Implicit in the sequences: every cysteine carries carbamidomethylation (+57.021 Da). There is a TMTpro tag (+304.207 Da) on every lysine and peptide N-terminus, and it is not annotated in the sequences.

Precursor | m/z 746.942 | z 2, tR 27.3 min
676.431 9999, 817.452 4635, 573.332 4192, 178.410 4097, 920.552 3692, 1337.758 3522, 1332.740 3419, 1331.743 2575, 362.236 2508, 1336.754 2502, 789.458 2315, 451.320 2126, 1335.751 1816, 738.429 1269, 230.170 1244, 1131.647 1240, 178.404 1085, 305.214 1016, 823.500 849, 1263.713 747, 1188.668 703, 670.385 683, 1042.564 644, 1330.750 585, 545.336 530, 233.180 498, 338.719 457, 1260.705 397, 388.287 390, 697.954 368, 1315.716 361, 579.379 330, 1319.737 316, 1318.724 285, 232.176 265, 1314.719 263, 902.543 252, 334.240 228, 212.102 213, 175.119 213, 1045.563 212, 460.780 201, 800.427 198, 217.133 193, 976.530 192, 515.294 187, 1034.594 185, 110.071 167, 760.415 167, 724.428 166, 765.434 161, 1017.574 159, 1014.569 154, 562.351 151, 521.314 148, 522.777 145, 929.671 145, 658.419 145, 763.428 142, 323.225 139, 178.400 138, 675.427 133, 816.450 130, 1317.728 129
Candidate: GPNPFPQK
Certainty: near certain, 99%
Modified residues: only the fixed ones
Elemental formula: C57[13C]14H111N13[15N]4O17
Matched intensity: 56%
From protein: E3 ubiquitin-protein ligase UBR2 (UBR2, Q8IWV8)
Protein's organism: Homo sapiens
Measured neutral mass: 1491.869 Da
Peaks accounted for: 676.43 y3, 817.45 b5, 573.33 b3, 920.55 y5, 362.24 b1, 789.46 a5, 451.32 y1, 738.43 prec-NH3++, 1131.65 y7, 305.21 intact tag, 823.50 y4, 670.39 b4, 1042.56 b7, 545.34 a3, 579.38 y2, 334.24 a1, 212.10 int. PN, 460.78 y5++, 800.43 b5-NH3, 1034.59 y6, 1017.57 y6-NH3, 1014.57 a7, 562.35 y2-NH3, 658.42 y3-H2O

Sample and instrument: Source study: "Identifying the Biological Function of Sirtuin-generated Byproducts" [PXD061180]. Sample species: Homo sapiens. Sample conditions: strain: HCT116; material: cell lysate; extract: soluble fraction after 48-58 °C heat gradient; multiplexed treatments: water control, O-acetyl-ADP-ribose, ADP-ribose, nicotinamide, NAD, AMP (1 mM each). The sample was digested using trypsin. Instrument = Orbitrap Fusion Lumos; fragmentation = HCD.